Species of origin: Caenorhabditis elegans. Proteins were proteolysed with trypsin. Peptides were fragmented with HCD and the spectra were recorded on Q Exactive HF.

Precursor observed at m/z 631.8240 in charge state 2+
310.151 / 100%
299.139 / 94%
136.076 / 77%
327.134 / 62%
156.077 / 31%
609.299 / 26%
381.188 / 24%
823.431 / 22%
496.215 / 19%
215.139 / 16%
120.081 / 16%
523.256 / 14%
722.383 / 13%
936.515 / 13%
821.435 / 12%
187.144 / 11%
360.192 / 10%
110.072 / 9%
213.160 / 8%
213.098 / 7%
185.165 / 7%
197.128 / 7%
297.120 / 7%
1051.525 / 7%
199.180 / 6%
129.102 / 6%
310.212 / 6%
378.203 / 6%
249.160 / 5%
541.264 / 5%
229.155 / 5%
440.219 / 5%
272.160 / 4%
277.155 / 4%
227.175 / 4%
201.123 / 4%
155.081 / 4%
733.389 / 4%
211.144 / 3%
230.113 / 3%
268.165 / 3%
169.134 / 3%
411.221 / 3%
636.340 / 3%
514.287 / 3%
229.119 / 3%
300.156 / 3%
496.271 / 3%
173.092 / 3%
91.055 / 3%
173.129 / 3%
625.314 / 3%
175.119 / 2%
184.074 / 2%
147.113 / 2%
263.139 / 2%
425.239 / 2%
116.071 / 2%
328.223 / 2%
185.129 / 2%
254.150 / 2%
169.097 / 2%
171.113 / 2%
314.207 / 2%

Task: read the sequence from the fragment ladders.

The 2+ precursor at m/z 631.8240 corresponds to a neutral mass of 1261.633 Da.

y-ion ladder, read starting at the C-terminus, from H2O plus a proton (19.018):
y1 156.077: +137.059 = H
y2 213.098: +57.021 = G
y3 310.151: +97.053 = P
y4 381.188: +71.037 = A
y5 496.215: +115.027 = D
y6 609.299: +113.084 = L/I
y7 722.383: +113.084 = L/I
y8 823.431: +101.048 = T
y9 936.515: +113.084 = L/I
Remainder from the last y ion to MH+: 326.13 = perhaps Y + Y

b ladder (N-terminus first), start = proton (1.007):
b2 327.134: +326.127 = perhaps Y + Y
b3 440.219: +113.085 = L/I
b4 541.264: +101.045 = T

So far the sequence reads [gap 326.127]LTLLDAPGH, with masses in place of the unread parts. L is written for L/I.

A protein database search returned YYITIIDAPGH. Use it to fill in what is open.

The gap of 326.127 is YY, calculated 326.127.
Peptide mass: 1261.634 Da (calculated).

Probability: 99%
Assigned peaks:
310.151: y3
299.139: a2
136.076: immonium Y
327.134: b2
156.077: y1
609.299: y6
381.188: y4
823.431: y8
496.215: y5
215.139: int(IT)
523.256: b4-H2O
722.383: y7
936.515: y9
187.144: int(IT-CO)
360.192: int(YIT-H2O)
110.072: immonium H
213.098: y2
197.128: int(IT-H2O)
199.180: int(II-CO)
310.212: int(ITI-H2O)
378.203: int(YIT)
249.160: int(YI-CO)
541.264: b4
440.219: b3
277.155: int(YI)
227.175: int(II)
201.123: int(ID-CO)
155.081: int(PG)
636.340: b5-H2O
229.119: int(ID)
300.156: int(IDA)
328.223: int(ITI)
169.097: int(AP)